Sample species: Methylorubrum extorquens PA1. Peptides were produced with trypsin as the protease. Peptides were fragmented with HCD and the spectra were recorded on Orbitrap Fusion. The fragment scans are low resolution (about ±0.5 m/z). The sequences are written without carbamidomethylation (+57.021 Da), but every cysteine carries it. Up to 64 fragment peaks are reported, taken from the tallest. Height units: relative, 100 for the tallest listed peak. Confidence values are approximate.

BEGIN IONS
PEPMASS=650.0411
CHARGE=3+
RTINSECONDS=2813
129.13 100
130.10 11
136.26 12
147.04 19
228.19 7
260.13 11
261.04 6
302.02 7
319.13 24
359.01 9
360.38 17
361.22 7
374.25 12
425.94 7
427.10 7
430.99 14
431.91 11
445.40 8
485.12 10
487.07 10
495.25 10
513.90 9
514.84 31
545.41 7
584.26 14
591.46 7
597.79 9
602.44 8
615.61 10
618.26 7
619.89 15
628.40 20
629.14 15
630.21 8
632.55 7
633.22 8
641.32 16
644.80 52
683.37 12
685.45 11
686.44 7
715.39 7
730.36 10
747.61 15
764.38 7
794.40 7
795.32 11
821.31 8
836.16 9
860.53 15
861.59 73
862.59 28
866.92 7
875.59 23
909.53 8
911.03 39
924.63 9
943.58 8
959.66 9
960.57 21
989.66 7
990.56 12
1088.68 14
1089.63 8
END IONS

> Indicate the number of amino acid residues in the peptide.
Length: 18 residues.

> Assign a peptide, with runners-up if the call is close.
KAGVNNYIVKPFNAATLK (99%)

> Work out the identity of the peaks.
147.04  y1 +K
260.13  y2 +L
764.38  y7
861.59  y8 +P
989.66  y9 +K
495.25  y9(2+)
1088.68  y10 +V
683.37  y12(2+) +YI
584.26  b6
374.25  b7(2+) +Y
860.53  b8 +I
430.99  b8(2+)
959.66  b9 +V
794.40  b15(2+)
730.36  b7-NH3
836.16  b16-H2O(2+)
129.13  b3(2+) or y1-H2O
136.26  imm Y
862.59  y8+i
1089.63  y10+i

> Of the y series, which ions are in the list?
y1, y2, y7, y8, y9, y10 and y12.